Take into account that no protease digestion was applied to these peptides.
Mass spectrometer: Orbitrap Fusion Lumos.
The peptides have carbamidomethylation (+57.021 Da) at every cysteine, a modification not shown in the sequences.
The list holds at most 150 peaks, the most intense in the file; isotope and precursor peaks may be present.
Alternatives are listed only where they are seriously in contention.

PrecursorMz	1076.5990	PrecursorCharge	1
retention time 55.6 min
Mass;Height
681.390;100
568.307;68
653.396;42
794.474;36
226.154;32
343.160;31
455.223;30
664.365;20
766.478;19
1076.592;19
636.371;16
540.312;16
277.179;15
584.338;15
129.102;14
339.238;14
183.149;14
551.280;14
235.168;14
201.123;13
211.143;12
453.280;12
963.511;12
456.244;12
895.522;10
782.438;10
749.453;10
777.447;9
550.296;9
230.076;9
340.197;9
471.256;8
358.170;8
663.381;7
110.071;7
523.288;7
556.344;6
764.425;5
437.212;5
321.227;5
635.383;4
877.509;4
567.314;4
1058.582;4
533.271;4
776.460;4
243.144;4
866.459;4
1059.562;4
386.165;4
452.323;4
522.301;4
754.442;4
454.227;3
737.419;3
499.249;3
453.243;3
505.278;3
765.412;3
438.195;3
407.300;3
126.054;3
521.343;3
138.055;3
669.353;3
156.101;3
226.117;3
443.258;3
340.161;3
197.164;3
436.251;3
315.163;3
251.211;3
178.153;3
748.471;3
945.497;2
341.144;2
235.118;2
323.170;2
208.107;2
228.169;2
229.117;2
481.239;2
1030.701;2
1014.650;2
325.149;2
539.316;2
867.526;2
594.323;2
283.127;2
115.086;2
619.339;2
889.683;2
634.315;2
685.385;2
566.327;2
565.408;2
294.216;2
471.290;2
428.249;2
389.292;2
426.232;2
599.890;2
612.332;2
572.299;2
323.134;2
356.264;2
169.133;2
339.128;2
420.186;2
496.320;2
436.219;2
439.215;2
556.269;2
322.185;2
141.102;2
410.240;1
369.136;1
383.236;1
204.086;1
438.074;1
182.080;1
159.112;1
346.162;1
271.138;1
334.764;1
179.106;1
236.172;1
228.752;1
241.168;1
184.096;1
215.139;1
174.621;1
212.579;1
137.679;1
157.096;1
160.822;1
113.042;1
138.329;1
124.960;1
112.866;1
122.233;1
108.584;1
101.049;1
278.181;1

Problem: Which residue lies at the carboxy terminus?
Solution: Tyrosine, Y.

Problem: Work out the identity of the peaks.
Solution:
681.390 → b6
568.307 → b5
653.396 → a6
794.474 → b7
226.154 → int(PK)
343.160 → int(NDL)
455.223 → int(PKND)
664.365 → b6-NH3
766.478 → a7
1076.592 → prec
540.312 → a5
339.238 → b3
183.149 → a2
551.280 → b5-NH3
201.123 → int(DL-CO)
211.143 → b2
453.280 → b4
963.511 → y8
456.244 → int(NDLI)
895.522 → b8
777.447 → b7-NH3
550.296 → b5-H2O
230.076 → int(ND)
340.197 → int(PKN)
471.256 → int(KNDL)
358.170 → int(KND)
663.381 → b6-H2O
877.509 → b8-H2O
1058.582 → prec-H2O
776.460 → b7-H2O
243.144 → int(KN)
866.459 → y7
1059.562 → prec-NH3
436.251 → b4-NH3
945.497 → y8-H2O
229.117 → int(DL)
867.526 → a8
283.127 → y2
182.080 → y1
215.139 → int(IT)

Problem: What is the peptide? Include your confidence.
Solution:
1. LPKNDLITY (0.99)

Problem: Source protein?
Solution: E3 ubiquitin-protein ligase HECTD1 (HECTD1, Q9ULT8, Homo sapiens), residues 1908 to 1916.